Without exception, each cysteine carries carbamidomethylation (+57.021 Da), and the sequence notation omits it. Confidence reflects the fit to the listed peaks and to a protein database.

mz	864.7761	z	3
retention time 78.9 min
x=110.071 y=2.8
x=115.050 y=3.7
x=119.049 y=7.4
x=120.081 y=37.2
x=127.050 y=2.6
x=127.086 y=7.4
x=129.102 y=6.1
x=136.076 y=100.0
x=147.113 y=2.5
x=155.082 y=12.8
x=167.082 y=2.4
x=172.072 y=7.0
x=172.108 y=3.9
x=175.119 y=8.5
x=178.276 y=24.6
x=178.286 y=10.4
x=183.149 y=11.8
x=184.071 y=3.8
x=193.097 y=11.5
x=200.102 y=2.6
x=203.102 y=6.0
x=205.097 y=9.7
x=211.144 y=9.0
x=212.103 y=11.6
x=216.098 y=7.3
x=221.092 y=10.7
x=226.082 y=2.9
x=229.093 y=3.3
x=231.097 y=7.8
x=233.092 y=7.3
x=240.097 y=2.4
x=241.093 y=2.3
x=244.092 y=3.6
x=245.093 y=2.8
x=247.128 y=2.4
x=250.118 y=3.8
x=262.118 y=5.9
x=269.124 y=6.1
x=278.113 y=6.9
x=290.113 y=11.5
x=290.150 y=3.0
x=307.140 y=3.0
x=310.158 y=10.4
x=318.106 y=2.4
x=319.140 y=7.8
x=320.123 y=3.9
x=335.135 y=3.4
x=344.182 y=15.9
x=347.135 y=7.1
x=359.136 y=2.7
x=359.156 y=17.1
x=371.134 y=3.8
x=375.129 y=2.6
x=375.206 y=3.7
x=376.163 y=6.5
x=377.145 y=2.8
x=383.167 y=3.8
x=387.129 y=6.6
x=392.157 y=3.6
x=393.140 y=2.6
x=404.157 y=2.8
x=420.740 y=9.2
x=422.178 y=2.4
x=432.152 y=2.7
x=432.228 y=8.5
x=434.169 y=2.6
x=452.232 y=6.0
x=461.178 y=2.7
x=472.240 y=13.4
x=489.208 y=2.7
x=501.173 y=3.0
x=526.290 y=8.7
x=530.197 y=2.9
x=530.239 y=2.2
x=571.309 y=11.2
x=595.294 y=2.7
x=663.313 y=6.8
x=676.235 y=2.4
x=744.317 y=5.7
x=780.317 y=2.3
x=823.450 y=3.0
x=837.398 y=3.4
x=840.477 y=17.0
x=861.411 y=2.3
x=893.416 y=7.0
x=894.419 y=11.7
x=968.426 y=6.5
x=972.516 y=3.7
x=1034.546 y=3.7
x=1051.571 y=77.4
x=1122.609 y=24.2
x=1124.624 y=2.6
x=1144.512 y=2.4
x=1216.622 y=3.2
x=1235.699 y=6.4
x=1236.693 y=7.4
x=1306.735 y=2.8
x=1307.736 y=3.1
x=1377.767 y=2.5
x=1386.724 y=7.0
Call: TEQIVNEDSQAAALAPNPK[Biotin]TLR (confidence 90%)
Mods: biotinylation on K19
Calculated monoisotopic mass: 2591.3013 Da
Intensity explained: 29%
Cleavages seen: 12 of 21
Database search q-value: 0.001
From protein: Telomere-associated protein RIF1 (Rif1, Q6PR54)
Residues: 1379-1400
Residues the ladder does not order: T1-E2, N6-Q10, P16-N17, P18-L21
Fragment assignments:
y1 175.119
a2 203.102
b2 231.097
b3 359.156
y5^2 420.740
b4 472.240
y7^2 526.290
b5 571.309
y5-NH3 823.450
y5 840.477
y7-NH3 1034.546
y7 1051.571
y8 1122.609
b10 1144.512
y9 1235.699
y9 isotope 1236.693
y10 1306.735
y10 isotope 1307.736
y11 1377.767

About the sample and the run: Material from Mus musculus was analysed. Proximity labelling (BioID with BioSITe peptide enrichment) in mouse fibroblasts maps proteins at the nuclear lamina and lamin-associated domains (LADs). Cells expressing BirA-m6A-tracer with DD-Dam-LMNB1 were grown with or without shield-1 ligand, and compared with LAP2β-BioID and BirA-m6A-tracer-only controls. The sample was digested using trypsin. Instrument: LTQ Orbitrap (fragmentation by HCD).